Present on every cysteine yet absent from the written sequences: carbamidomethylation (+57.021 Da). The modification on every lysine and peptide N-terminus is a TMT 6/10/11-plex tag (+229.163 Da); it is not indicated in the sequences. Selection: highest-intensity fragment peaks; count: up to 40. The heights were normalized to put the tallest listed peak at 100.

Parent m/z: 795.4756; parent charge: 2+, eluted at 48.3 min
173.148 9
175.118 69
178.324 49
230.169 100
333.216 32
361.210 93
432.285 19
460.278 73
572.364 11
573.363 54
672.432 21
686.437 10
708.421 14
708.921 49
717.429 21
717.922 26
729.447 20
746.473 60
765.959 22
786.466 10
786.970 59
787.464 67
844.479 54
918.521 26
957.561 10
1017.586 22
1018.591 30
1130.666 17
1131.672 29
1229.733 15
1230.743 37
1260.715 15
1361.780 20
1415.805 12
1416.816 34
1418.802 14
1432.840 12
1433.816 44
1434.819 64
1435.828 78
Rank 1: MVLVGDVKDR (firm, 99%)
Chemical formula: C64[13C]8H126N16[15N]2O19S | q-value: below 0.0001 | Observed mass: 1588.937 Da
Peak annotations:
| m/z | ion |
|---|---|
| 230.169 | cleaved tag |
| 361.210 | b1 |
| 460.278 | b2 |
| 175.118 | y1 |
| 746.473 | y4 |
| 786.970 | prec-NH3^2+ |
| 573.363 | b3 |
| 844.479 | b6 |
| 333.216 | a1 |
| 918.521 | y6 |
| 1017.586 | y7 |
| 672.432 | b4 |
| 729.447 | b5 |
| 432.285 | a2 |
| 1130.666 | y8 |
| 1229.733 | y9 |
| 708.421 | b9^2+ |
| 786.466 | prec-H2O^2+ |

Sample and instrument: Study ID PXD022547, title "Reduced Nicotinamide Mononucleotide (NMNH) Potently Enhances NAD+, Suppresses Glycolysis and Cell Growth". Sample: Homo sapiens. The proteins were cleaved with trypsin. How were the spectra acquired? On Orbitrap Fusion Lumos, using HCD.